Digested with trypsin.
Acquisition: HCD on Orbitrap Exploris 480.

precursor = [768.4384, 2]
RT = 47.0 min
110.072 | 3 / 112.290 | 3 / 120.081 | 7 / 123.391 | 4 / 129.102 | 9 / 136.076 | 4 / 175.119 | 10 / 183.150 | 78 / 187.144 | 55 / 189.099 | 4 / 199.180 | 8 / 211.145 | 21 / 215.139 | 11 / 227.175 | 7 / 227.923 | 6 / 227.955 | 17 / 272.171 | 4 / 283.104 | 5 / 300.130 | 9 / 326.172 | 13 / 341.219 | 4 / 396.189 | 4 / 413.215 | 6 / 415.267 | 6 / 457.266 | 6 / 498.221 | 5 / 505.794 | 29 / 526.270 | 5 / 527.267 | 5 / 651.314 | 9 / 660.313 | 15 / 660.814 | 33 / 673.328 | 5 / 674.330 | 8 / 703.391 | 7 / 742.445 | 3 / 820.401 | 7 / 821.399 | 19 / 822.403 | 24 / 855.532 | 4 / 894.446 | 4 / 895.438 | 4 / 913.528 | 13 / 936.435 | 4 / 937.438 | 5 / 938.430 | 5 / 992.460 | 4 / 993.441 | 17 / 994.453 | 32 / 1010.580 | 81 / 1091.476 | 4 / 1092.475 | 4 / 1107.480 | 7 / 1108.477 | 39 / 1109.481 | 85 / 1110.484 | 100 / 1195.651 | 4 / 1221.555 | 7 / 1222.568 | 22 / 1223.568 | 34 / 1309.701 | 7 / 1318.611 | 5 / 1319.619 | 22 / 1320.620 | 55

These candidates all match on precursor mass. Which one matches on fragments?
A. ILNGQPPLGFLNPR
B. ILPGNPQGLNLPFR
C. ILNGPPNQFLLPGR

Answer: A, ILNGQPPLGFLNPR. How many b and y ions does each candidate match? 11 for A, 3 for B and 5 for C.

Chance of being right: 99%
Peak annotations: 120.081 imm(F), 175.119 y1, 199.180 a2, 227.175 b2, 272.171 y2, 341.219 b3, 457.266 y8²⁺, 505.794 y9²⁺, 703.391 y6, 913.528 y8, 1010.580 y9, 1195.651 y11, 1309.701 y12